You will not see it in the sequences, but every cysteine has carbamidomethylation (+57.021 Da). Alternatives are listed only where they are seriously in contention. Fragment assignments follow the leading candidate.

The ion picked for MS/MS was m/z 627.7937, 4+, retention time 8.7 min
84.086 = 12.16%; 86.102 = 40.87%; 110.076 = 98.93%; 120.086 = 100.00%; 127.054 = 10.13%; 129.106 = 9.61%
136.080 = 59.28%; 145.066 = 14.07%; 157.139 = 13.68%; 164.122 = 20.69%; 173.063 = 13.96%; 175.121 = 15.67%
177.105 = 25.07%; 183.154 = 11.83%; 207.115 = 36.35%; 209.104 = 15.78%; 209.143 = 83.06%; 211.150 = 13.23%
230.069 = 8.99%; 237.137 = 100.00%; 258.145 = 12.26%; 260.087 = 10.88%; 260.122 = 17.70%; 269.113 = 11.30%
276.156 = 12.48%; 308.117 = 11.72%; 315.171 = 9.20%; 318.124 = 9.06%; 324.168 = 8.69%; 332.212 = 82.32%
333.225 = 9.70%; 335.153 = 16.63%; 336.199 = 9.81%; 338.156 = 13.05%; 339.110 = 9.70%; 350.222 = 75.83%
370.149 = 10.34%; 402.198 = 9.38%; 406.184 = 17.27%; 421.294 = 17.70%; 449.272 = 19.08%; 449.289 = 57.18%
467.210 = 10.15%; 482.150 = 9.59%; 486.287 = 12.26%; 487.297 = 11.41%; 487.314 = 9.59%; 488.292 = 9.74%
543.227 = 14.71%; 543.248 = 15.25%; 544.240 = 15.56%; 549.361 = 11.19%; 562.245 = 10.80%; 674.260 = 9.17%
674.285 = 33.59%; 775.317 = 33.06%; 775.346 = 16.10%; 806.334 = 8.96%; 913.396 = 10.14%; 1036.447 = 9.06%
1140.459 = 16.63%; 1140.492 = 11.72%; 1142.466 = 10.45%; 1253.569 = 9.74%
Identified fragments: [(110.08, "a1"), (175.12, "y1"), (209.14, "a2"), (237.14, "b2"), (260.09, "SGD internal"), (318.12, "y2-17"), (332.21, "b3-18"), (335.15, "y2"), (350.22, "b3"), (406.18, "y3"), (421.29, "a4"), (449.29, "b4"), (543.25, "y4"), (562.25, "y10-17^2"), (674.29, "y5"), (775.35, "y6"), (1140.49, "y10"), (1253.57, "y11")]
Plausible peptides: {"HVIVVSGDGDGFAIGGNHTMHACR via the M+1 peak": 0.85}
Mods: only the fixed ones
Cleavages seen: 11 of 23
Order taken from the database: H1-V2, V5-A13, G15-H18

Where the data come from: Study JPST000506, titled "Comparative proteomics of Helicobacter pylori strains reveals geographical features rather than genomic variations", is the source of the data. Experimental condition: organism: Helicobacter pylori. For digestion, trypsin was used.